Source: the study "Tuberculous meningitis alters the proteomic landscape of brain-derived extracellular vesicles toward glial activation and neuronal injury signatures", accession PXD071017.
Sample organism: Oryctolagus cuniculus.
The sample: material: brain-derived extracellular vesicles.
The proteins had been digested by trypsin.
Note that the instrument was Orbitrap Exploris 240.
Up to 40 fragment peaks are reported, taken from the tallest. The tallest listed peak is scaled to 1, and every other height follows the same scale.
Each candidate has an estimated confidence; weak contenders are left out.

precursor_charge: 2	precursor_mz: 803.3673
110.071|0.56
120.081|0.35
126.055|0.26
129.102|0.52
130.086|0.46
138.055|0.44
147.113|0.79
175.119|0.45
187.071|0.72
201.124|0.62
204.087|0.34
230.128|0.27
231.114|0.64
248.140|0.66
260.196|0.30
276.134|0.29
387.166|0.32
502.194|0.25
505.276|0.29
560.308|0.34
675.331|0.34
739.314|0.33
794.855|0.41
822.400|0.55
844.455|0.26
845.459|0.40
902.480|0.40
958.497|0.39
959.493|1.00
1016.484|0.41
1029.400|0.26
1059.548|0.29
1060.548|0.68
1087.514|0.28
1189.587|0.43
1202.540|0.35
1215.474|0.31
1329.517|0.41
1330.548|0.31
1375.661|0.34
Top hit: QFQDAGHFDADNIK (confidence 99%)
Mods: none; Formula: C70H100N20O24; Bond coverage: 9 of 13; From protein: Spectrin alpha chain, non-erythrocytic 1 (SPTAN1, G1T346); Position in protein: 786-799; Protein's organism: Oryctolagus cuniculus; Neutral mass: 1604.720 Da; Order not fixed by the main ion series: Q1-F2, G6-H7, A10-N12
Assigned peaks:
147.113,y1
260.196,y2
560.308,y5
675.331,y6
822.400,y7
1016.484,y9
1087.514,y10
1202.540,y11
276.134,b2
129.102,y1-H2O
130.086,y1-NH3
387.166,b3-NH3
502.194,b4-NH3
1029.400,b9-NH3
1215.474,b11-NH3
1329.517,b12-NH3
248.140,a2
794.855,precursor-NH3 2+
187.071,int. DA
110.071,Imm-H
120.081,Imm-F
Probably co-isolated: EVGEETGGPELSGVSR, charge 2, m/z 801.88; its peaks: y1 175.119, y5 505.276, y8 844.455, y10 958.497, y11 1059.548